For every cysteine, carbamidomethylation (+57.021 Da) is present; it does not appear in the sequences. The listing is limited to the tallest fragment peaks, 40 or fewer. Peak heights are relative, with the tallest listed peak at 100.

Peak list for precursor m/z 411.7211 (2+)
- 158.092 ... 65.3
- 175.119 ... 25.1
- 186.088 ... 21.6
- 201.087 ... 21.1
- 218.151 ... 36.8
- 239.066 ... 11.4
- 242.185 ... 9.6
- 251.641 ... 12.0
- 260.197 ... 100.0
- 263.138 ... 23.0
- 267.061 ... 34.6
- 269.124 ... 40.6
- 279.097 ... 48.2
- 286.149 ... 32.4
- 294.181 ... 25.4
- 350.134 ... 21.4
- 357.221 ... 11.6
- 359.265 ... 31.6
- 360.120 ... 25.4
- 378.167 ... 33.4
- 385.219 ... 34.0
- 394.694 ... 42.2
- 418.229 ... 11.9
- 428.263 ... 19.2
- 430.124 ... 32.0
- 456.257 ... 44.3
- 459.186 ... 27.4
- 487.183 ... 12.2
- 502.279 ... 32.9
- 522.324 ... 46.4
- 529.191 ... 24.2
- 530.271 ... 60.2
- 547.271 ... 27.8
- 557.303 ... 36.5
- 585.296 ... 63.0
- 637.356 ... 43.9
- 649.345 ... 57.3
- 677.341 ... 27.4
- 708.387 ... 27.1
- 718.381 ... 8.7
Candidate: NADYVLK
Reliability: 99%
Modifications: none; Precursor mass error: -0.8 ppm; Explained intensity: 31%; Bond coverage: 5 of 6; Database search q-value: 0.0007; Protein: ATP-grasp domain-containing protein (PA1766, Q9I2X3); Position in protein: 22-28; Species: Pseudomonas aeruginosa; Order not fixed by the main ion series: L6-K7
What each peak is: a2 = 158.092, b2 = 186.088, y2-H2O = 242.185, y2 = 260.197, ADY internal = 350.134, y3 = 359.265, DYV internal = 378.167, y4 = 522.324, y5 = 637.356, y6 = 708.387
Apparently also in the isolation window: RVEAEVEAEAK/3 at m/z 410.88, with y2 = 218.151, b3 = 385.219, y4 = 418.229, b4 = 456.257, y5 = 547.271, b5 = 585.296

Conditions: Sample source (organism): Pseudomonas aeruginosa PAO1. Conditions of this sample: material: cells; medium: M9 minimal medium; time: 16 h (mid-log phase). Protein cleavage by trypsin. The experiment used Q Exactive as its mass spectrometer.